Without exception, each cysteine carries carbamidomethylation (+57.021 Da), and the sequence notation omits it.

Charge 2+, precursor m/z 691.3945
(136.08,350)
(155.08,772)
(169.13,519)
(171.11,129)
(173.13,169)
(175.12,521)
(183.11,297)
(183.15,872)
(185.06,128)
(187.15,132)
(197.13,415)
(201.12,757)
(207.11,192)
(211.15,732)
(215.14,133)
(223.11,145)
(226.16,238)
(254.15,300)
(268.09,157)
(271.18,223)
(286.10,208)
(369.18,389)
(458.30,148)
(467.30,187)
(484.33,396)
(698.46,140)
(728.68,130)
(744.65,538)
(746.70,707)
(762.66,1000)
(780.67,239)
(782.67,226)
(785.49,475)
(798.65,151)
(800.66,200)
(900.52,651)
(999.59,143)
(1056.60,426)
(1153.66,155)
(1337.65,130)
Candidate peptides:
  EVPGVDSTLPVIR | 99%
Modified residues: none; Elemental formula: C61H104N16O20; Error: +9.5 ppm; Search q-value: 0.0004; Order not fixed by the main ion series: E1-V2, T8-L9, P10-I12
Annotation: y(1) at 175.12; a(2) at 201.12; internal VPG at 254.15; y(2)-NH3 at 271.18; internal PGVD at 369.18; y(4)-NH3 at 467.30; y(4) at 484.33; y(6) at 698.46; y(7) at 785.49; y(8) at 900.52; y(9) at 999.59; y(10) at 1056.60; y(11) at 1153.66

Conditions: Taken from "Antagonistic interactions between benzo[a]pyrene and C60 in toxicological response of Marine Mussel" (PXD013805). Taxonomy: Mytilus galloprovincialis. Experimental condition: material: digestive gland. Digestion protease: trypsin. The measurements were made on LTQ Orbitrap Velos.